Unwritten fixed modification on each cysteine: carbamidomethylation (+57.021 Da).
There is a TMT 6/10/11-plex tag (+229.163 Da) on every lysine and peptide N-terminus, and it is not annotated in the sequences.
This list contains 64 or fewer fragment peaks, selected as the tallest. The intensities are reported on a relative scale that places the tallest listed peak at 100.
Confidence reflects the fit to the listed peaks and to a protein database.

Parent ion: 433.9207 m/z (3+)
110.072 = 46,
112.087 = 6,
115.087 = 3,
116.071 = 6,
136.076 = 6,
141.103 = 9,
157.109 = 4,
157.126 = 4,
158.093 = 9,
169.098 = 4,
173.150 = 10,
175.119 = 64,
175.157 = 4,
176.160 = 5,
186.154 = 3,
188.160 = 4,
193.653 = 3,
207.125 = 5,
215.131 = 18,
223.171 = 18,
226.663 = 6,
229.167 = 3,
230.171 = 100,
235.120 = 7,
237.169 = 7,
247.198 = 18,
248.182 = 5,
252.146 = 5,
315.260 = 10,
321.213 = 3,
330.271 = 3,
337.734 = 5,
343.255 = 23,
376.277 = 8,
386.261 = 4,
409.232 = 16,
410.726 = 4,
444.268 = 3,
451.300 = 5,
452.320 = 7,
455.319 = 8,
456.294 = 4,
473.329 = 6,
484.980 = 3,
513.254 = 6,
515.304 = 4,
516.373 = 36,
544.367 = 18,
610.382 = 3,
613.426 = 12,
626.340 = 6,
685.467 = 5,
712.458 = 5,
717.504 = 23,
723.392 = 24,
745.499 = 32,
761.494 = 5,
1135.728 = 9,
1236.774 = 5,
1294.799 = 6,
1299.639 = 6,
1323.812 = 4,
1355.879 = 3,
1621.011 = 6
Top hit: LHPPLNHSR
Estimated probability: 0.99
Runners-up: nothing close
Precursor error: -0.6 ppm; Share of listed intensity explained: 43%; Bonds covered: 6 of 8; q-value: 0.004; Neutral mass: 1298.740 Da; Stretches of unproven order: N6-S8
Annotation: 110.07 -> imm(H), 112.09 -> imm(R-17), 157.11 -> y(1)-18, 158.09 -> y(1)-17, 175.12 -> y(1), 230.17 -> cleaved tag, 315.26 -> a(1), 343.26 -> b(1), 410.73 -> y(7)(2+), 452.32 -> a(2), 513.25 -> y(4), 626.34 -> y(5), 723.39 -> y(6)

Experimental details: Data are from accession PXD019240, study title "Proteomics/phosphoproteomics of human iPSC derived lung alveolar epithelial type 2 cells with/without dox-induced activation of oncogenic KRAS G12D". The biological material was derived from Homo sapiens. Recorded for this sample: strain: iPSC line with NKX2-1 GFP and SFTPC tdTomato reporters; material: iPSC-derived alveolar epithelial type 2 cells; genotype: doxycycline-inducible KRAS G12D in AAVS1; extract: whole proteome; tmt mix: doxycycline vs vehicle. Enzymatic digestion was performed using trypsin. MS used: Q Exactive HF-X. The software merged each recognised isotope cluster into one peak at charge 1.